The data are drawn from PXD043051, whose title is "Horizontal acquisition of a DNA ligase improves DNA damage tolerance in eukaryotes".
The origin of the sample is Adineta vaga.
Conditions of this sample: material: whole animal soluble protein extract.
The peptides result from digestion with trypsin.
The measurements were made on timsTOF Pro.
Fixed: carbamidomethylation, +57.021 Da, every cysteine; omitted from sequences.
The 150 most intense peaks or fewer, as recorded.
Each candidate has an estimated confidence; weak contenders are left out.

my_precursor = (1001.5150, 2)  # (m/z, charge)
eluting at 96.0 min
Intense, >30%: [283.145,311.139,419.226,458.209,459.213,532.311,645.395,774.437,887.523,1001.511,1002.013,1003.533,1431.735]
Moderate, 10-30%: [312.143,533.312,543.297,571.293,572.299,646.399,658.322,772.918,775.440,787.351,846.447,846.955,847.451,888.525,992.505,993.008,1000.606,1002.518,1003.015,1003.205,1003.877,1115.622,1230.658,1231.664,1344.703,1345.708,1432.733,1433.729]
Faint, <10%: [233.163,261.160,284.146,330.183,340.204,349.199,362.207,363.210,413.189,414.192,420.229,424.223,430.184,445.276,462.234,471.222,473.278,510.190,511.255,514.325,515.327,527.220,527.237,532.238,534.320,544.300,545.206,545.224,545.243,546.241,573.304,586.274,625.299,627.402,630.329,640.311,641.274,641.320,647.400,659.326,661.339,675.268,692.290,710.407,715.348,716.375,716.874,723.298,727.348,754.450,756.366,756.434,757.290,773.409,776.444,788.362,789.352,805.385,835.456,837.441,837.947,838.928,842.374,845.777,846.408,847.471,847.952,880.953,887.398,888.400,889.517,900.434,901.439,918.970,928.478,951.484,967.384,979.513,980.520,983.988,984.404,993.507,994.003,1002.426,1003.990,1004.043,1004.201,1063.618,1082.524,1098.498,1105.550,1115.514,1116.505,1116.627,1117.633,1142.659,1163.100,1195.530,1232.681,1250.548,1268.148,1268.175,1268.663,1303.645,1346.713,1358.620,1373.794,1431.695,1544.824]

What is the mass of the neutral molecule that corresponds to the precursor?
A neutral mass of 2001.015 Da follows from (m/z − 1.00728) × 2.

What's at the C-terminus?
K = lysine.

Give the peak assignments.
y(3) +QSK at 362.207, y(4) +G at 419.226, y(5) +L at 532.311, y(6) +I at 645.395, y(7) +E at 774.437, y(8) +L at 887.523, y(10) +DL at 1115.622, y(11) +D at 1230.658, y(12) +N at 1344.703, y(13) +S at 1431.735, y(13)++ at 716.375, y(14) +I at 1544.824, y(14)++ at 772.918, y(15)++ +F at 846.447, b(2) +FY at 311.139, b(3) +F at 458.209, b(4) +I at 571.293, b(5) +S at 658.322, b(7) +ND at 887.398, b(9) +DL at 1115.514, y(7)-H2O at 756.434, y(15)-H2O++ at 837.441, y(16)-H2O++ at 918.970, b(5)-H2O at 640.311, b(8)-H2O at 984.404, a(2) at 283.145, a(4) at 543.297, a(5) at 630.329, p-H2O++ at 992.505, p-NH3++ at 993.008, p++ at 1001.511, internal-FI-CO at 233.163, internal-FI at 261.160, internal-YFI at 424.223, internal-FISN at 462.234, internal-YFIS at 511.255, a(2) M+1 at 284.146, b(2) M+1 at 312.143, y(4) M+1 at 420.229, b(3) M+1 at 459.213, y(5) M+1 at 533.312, y(5) M+2 at 534.320, a(4) M+1 at 544.300, b(4) M+1 at 572.299, b(4) M+2 at 573.304, b(5)-H2O M+1 at 641.320, y(6) M+1 at 646.399, y(6) M+2 at 647.400, b(5) M+1 at 659.326, y(13)++ M+1 at 716.874, y(7) M+1 at 775.440, y(7) M+2 at 776.444, y(15)-H2O++ M+1 at 837.947, y(15)++ M+1 at 846.955, y(15)++ M+2 at 847.451, y(15)++ M+3 at 847.952, b(7) M+1 at 888.400, y(8) M+1 at 888.525, p-NH3++ M+1 at 993.507, p-NH3++ M+2 at 994.003, p++ M+1 at 1002.013, p++ M+2 at 1002.518, p++ M+3 at 1003.015, y(10) M+1 at 1116.627, y(10) M+2 at 1117.633, y(11) M+1 at 1231.664, y(12) M+1 at 1345.708, y(12) M+2 at 1346.713, y(13) M+1 at 1432.733, y(13) M+2 at 1433.729

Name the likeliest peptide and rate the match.
FYFISNDDLLEILGQSK (0.99)

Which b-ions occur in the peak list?
b2, b3, b4, b5, b7 and b9.

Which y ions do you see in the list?
y3, y4, y5, y6, y7, y8, y10, y11, y12, y13, y14 and y15.

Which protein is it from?
AAA+ ATPase domain-containing protein (JYZ213_LOCUS34731, A0A815H0E5, Adineta steineri), residues 1647 to 1663 (other genes whose proteins hold it: 6).